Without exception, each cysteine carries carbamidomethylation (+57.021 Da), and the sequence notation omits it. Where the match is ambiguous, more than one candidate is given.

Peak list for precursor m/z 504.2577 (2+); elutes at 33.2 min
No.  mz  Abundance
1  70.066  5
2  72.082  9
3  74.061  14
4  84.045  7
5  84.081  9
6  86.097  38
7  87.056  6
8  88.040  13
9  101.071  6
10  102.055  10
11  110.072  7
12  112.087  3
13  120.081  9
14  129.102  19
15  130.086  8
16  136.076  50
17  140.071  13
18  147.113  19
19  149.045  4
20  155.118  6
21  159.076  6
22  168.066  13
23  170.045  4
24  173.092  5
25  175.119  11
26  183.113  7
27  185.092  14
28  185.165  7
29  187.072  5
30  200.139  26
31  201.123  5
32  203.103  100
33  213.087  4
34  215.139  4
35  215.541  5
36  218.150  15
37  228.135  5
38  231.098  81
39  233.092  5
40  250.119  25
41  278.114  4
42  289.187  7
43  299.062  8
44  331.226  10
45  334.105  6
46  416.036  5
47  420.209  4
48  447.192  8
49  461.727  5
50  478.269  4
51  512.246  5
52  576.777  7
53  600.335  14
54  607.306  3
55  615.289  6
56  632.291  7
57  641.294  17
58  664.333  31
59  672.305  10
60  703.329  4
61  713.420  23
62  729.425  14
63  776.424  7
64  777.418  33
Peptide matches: {"TELGEM(ox)IAK": "99%"}
Modifications: oxidation on M6; Theoretical neutral mass: 1006.5005 Da; Backbone bonds with an ion: 6 of 8; Source protein: 40S ribosomal protein S24 (Esi_0002_0192, D7FQ68); Position in protein: 38-46; Organism: Ectocarpus siliculosus; Measured neutral mass: 1006.501 Da; Stretches of unproven order: T1-E2, M6-I7
Labelled peaks: a1 = 74.06, imm. E-H2O = 84.05, imm. K-NH3 = 84.08, imm. L/I = 86.10, imm. E = 102.06, y1-H2O = 129.10, y1-NH3 = 130.09, y1 = 147.11, int GE-CO = 159.08, int GE = 187.07, y2-H2O = 200.14, y2-NH3 = 201.12, a2 = 203.10, b2-H2O = 213.09, y2 = 218.15, b2 = 231.10, int GEM(ox) = 334.11, int LGEM(ox) = 447.19, y4 = 478.27, y6-CH4SO = 600.34, y5 = 607.31, y6 = 664.33, y7-CH4SO = 713.42, y7 = 777.42

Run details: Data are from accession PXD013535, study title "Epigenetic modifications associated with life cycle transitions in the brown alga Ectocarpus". Organism: Ectocarpus siliculosus. The sample: strain: Ec32; material: histones from isolated nuclei; extract: acid-extracted histones, SDS-PAGE gel band, protease digest. The protease used was trypsin. Mass spectrometer Q Exactive HF-X, fragmentation HCD.